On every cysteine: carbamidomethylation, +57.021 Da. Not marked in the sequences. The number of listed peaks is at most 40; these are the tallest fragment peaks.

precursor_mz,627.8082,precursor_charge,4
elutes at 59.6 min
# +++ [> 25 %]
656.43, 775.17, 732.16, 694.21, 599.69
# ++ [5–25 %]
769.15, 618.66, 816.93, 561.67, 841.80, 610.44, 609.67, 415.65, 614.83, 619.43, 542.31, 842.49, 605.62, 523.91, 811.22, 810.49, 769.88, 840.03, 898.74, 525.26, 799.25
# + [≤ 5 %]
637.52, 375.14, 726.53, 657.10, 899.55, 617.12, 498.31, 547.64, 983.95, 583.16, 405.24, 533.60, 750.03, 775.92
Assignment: ANENLGLNPSHEGETDPEK[Label:13C(6)15N(2)]IAEK[Label:13C(6)15N(2)]
Confidence in the match: 90%
Molecular formula: C92[13C]12H166N26[15N]4O41; Precursor error: -2.9 ppm; Explained intensity: 63%; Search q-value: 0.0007; From protein: CamS sex pheromone cAM373 (camS, A0A0H3KHJ9); Protein positions: 138-160; Taxon: Staphylococcus aureus; Residues whose order the peaks leave open: A1-N2, E3-N4, G6-L7, P9-S10, H11-E12, G13-D16, P17-K23
Peak annotations:
- y18^3, 656.43
- y21^3, 775.17
- b14^2 or y20^3, 732.16
- y19^3, 694.21
- y16^3, 599.69
- y15^3, 561.67
- y15^2, 841.80
- y7^2, 415.65
- b5, 542.31
- b16^2, 840.03
- b5-NH3, 525.26
- y11^2, 617.12
- y18^2, 983.95
- y13^2, 750.03

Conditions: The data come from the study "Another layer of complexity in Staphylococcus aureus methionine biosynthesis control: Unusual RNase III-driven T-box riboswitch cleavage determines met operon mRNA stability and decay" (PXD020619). In terms of species, the sample is from Staphylococcus aureus subsp. aureus str. Newman. Proteolysis was carried out with trypsin. The fragmentation method was CID. Fragments were measured at unit resolution, so match them within 0.5 m/z.